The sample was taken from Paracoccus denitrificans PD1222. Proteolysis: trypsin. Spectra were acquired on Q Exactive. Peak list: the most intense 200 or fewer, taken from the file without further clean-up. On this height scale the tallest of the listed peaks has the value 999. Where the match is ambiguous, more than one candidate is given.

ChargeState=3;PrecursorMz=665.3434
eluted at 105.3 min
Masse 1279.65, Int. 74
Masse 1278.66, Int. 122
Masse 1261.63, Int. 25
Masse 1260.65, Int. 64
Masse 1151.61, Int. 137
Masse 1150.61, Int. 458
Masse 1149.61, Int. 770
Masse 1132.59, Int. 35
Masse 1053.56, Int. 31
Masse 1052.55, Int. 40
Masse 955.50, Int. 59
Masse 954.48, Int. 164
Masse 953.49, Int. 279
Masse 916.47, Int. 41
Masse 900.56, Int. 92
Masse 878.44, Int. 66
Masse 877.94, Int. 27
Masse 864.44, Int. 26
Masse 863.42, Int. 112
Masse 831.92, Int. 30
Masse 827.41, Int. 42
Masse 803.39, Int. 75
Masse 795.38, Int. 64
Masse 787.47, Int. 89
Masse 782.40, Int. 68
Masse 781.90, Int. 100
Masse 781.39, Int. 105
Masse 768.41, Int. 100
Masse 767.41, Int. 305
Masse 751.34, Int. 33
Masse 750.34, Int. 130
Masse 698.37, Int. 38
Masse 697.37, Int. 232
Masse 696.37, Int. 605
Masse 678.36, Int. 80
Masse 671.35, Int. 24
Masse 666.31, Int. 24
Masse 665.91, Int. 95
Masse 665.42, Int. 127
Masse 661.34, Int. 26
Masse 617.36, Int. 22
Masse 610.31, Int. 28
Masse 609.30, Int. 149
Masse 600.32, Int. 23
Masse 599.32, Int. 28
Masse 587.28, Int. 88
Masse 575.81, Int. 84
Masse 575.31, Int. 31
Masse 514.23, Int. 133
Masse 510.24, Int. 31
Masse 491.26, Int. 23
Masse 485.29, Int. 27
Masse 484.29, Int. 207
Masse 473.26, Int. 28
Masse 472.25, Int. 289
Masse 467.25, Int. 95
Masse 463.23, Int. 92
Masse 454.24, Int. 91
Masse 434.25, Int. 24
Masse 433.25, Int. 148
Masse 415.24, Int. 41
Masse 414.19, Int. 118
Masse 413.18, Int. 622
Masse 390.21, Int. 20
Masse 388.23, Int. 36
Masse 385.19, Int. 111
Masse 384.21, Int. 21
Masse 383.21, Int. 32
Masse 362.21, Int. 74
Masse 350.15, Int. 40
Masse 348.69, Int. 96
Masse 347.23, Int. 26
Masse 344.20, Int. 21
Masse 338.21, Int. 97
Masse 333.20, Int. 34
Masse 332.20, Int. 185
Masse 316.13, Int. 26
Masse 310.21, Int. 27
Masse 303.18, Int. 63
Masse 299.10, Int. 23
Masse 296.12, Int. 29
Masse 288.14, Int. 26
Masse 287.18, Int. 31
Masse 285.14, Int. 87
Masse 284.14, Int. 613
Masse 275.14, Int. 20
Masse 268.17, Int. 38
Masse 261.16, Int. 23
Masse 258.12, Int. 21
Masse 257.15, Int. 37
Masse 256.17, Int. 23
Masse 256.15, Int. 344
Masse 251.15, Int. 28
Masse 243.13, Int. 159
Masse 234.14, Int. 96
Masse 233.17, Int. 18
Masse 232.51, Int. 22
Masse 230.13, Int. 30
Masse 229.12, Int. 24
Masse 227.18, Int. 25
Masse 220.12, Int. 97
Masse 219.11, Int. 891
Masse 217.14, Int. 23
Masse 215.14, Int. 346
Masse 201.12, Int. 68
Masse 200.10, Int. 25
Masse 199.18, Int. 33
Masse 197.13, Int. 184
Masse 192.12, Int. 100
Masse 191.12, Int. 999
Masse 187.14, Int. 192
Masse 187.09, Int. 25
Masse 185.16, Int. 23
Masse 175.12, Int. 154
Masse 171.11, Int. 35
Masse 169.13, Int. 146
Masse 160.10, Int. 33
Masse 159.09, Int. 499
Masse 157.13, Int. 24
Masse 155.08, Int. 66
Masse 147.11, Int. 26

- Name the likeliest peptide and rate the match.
  AFLTPWEPVWAPDHLSK, very high

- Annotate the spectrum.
  191.12 -> a2, 219.11 -> b2, 1149.61 -> y10, 413.18 -> int(PWE), 284.14 -> int(PW), 696.37 -> y6, 159.09 -> immonium W, 1150.61 -> y10 13C, 215.14 -> int(LT), 256.15 -> int(PW-CO), 767.41 -> y7, 953.49 -> y8, 697.37 -> y6 13C, 484.29 -> y4, 187.14 -> int(LT-CO), 332.20 -> b3, 197.13 -> int(PV), 609.30 -> int(PWEPV), 433.25 -> b4, 169.13 -> int(PV-CO), 1151.61 -> y10 13C2, 514.23 -> int(TPWE), 1278.66 -> y11, 414.19 -> int(PWE) 13C, 385.19 -> int(TPW), 781.39 -> y13^2, 192.12 -> a2 13C, 768.41 -> y7 13C, 781.90 -> y13^2 13C, 220.12 -> b2 13C, 234.14 -> y2, 348.69 -> y6^2, 463.23 -> int(PDHL), 454.24 -> int(PVWA), 285.14 -> int(PW) 13C, 678.36 -> y6-H2O, 1279.65 -> y11 13C, 362.21 -> int(FLT), 201.12 -> int(LS), 782.40 -> y13^2 13C2, 795.38 -> int(PWEPVW), 1260.65 -> y11-H2O, 827.41 -> b7-H2O, 415.24 -> b4-H2O, 1052.55 -> y9, 350.15 -> int(PDH), 698.37 -> y6 13C2, 257.15 -> int(PW-CO) 13C, 1132.59 -> y10-NH3, 333.20 -> b3 13C, 160.10 -> immonium W 13C, 383.21 -> int(PVW), 510.24 -> int(PWEP), 1053.56 -> y9 13C, 575.31 -> y10^2, 831.92 -> y14^2, 230.13 -> int(WA-CO), 610.31 -> int(PWEPV) 13C, 599.32 -> y5, 251.15 -> int(HL), 485.29 -> y4 13C, 147.11 -> y1, 316.13 -> int(WE), 288.14 -> int(WE-CO), 347.23 -> y3, 1261.63 -> y11-NH3, 434.25 -> b4 13C, 261.16 -> int(FL), 344.20 -> int(FLT-H2O), 258.12 -> int(WA), 233.17 -> int(FL-CO)

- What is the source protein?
  GCN5-related N-acetyltransferase (Pden_4313, A1BA33), residues 37 to 53.

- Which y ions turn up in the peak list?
  y1, y2, y3, y4, y5, y6, y7, y8, y9, y10, y11, y13 and y14.